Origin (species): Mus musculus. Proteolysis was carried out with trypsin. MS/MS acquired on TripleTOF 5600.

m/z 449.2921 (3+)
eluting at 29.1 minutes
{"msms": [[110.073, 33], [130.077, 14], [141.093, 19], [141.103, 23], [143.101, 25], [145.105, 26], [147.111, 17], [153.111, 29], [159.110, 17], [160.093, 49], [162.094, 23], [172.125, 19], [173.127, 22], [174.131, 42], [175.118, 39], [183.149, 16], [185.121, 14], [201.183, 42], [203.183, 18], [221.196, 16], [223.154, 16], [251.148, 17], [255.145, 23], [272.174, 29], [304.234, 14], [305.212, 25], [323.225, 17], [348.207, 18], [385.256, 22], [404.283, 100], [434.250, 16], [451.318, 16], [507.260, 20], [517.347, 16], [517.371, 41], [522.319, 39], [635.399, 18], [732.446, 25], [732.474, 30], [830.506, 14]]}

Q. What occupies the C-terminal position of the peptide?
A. That is arginine (R).

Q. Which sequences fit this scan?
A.
* [+304.2054]-VLPPLHLPR	99%

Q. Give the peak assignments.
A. 110.07 immonium H; 175.12 y(1); 255.15 y(2)-NH3; 272.17 y(2); 305.21 intact tag; 348.21 internal-PLH; 385.26 y(3); 404.28 b(1); 517.37 b(2); 522.32 y(4); 635.40 y(5); 732.45 y(6)

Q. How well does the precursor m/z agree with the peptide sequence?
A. Theoretical m/z = 449.2922, thus error = -0.3 ppm.

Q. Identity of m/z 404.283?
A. You are looking at b(1) at m/z 404.283, which corresponds to the first residue (V), charge 1+.

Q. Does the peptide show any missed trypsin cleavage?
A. Zero.

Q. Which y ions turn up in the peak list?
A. y1, y2, y3, y4, y5 and y6.